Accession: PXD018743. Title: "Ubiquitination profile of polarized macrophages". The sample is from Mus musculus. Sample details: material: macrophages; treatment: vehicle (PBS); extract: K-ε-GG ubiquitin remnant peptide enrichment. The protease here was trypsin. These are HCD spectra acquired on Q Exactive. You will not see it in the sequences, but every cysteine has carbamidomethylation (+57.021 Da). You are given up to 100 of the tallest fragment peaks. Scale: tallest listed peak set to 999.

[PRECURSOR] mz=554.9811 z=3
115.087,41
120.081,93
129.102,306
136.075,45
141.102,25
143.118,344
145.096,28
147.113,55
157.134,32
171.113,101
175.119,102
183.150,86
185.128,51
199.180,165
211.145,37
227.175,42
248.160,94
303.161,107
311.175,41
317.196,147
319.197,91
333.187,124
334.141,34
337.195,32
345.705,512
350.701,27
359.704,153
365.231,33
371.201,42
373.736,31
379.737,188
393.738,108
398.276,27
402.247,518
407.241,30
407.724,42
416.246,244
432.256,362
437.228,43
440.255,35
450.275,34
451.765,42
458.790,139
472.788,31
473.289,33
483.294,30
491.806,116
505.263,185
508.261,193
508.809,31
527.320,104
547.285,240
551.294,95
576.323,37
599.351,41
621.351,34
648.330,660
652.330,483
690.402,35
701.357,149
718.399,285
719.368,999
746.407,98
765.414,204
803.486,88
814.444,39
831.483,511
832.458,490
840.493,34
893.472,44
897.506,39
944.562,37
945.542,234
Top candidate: HGK[+114.0429]APILIATDVASR
Assignment confidence: 99%
Alternatives: none in contention
PTMs: a diglycine remnant of ubiquitin on K3 | Elemental formula: C72H123N23O22 | Matched intensity: 59% | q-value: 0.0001 | From protein: Probable ATP-dependent RNA helicase DDX5 (Ddx5, Q61656) | Organism: Mus musculus | Precursor neutral mass: 1661.921 Da
Fragment matches: {"143.12": "internal-VA-CO", "157.13": "internal-IA-CO", "171.11": "internal-VA", "175.12": "y1", "183.15": "internal-PI-CO", "185.13": "internal-IA", "199.18": "internal-IL-CO", "211.15": "internal-PI", "227.18": "internal-IL", "303.16": "b5^2", "333.19": "y3", "350.70": "b6-H2O^2", "359.70": "b6^2", "371.20": "internal-GK[+114.0429]A", "407.24": "b7-H2O^2", "407.72": "y8-H2O^2", "416.25": "b7^2", "432.26": "y4", "437.23": "b3", "472.79": "b8^2", "473.29": "b8^2 iso1", "508.26": "b4", "547.29": "y5", "648.33": "y6", "690.40": "a6", "701.36": "y7-H2O", "718.40": "b6", "719.37": "y7", "803.49": "a7", "814.44": "b7-NH3", "831.48": "b7", "832.46": "y8", "944.56": "b8", "945.54": "y9"}